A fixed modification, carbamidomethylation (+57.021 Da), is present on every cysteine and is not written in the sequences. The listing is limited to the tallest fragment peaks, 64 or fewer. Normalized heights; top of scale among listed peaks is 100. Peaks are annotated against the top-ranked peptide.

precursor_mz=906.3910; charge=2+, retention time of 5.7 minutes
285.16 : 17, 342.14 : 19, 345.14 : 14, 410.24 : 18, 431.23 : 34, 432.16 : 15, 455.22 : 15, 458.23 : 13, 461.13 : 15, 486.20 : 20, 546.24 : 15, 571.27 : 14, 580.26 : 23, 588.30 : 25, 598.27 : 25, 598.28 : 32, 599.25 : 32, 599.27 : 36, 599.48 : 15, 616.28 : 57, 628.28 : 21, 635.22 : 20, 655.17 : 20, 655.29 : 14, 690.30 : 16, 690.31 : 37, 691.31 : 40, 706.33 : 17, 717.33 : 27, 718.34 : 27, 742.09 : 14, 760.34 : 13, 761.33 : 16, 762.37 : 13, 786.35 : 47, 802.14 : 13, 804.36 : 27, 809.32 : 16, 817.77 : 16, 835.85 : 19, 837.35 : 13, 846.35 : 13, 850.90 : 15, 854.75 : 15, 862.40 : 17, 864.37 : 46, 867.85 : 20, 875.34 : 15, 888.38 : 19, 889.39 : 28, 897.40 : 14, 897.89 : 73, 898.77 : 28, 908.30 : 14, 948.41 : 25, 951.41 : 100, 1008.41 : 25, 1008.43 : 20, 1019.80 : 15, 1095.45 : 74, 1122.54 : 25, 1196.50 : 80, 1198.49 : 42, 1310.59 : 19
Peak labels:
y3 +QQR 431.23
y6 +GSD 690.31
y8 +SS 864.37
y9 +S 951.41
y10 +G 1008.43
y11 +S 1095.45
y12 +T 1196.50
y13++ +L 655.29
b6 616.28
b7 +T 717.33
b8 +S 804.36
b10 +GS 948.41
y2-H2O 285.16
y8-H2O 846.35
y15-H2O++ 761.33
b6-H2O 598.28
b6-NH3 599.25
b8-H2O 786.35
p-H2O++ 897.40
p-NH3++ 897.89
SNET internal 432.16
Assignment: ASNETLTSGSSSGSDQQR
Certainty: 90%
Molecular formula: C68H114N24O34; Monoisotopic mass: 1810.7929 Da; Explained intensity: 49%; Bond coverage: 8 of 17; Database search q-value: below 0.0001; Observed mass: 1810.767 Da; Order not shown by the fragments: A1-T5, G13-D15, Q16-R18

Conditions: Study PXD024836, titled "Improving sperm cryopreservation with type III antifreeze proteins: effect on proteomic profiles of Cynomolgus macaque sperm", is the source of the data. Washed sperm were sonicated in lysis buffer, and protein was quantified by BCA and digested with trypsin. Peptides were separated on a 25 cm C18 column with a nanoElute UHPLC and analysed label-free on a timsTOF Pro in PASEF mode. enzyme=trypsin. The instrument was timsTOF Pro.